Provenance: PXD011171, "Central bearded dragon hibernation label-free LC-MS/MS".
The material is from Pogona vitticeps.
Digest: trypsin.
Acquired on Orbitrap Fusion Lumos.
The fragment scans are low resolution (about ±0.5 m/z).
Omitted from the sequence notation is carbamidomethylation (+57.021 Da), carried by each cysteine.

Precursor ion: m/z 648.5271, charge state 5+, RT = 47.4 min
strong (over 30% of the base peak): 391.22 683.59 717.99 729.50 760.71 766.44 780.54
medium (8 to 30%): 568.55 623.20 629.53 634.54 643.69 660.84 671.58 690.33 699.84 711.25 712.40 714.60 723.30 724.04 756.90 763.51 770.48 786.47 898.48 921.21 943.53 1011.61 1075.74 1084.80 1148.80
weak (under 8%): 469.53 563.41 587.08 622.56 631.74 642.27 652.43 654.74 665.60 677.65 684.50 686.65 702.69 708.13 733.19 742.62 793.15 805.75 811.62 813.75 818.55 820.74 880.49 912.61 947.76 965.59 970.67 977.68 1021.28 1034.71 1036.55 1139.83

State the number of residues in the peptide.
29 residues in total.

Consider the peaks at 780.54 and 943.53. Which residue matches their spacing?
The gap amounts to 162.99; the matching residue is tyrosine (Y) at residue mass 163.06.

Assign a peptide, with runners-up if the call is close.
VGVTAKDVKNCIIWGNHSSTQYPDVNHAK
Match probability: 0.99

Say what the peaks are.
469.53: y4; 568.55: y5; 683.59: y6; 780.54: y7; 943.53: y8; 921.21: y16++; 977.68: y17++; 671.58: b7; 770.48: b8; 643.69: b12++; 793.15: b14++; 1084.80: b20++; 1148.80: b21++; 766.44: b21+++; 763.51: y7-NH3; 1075.74: b20-H2O++; 684.50: y6 13C

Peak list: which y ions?
y4, y5, y6, y7, y8, y16 and y17.

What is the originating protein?
Malate dehydrogenase (MDH1, A0A6J0UFW8), residues 171 to 199.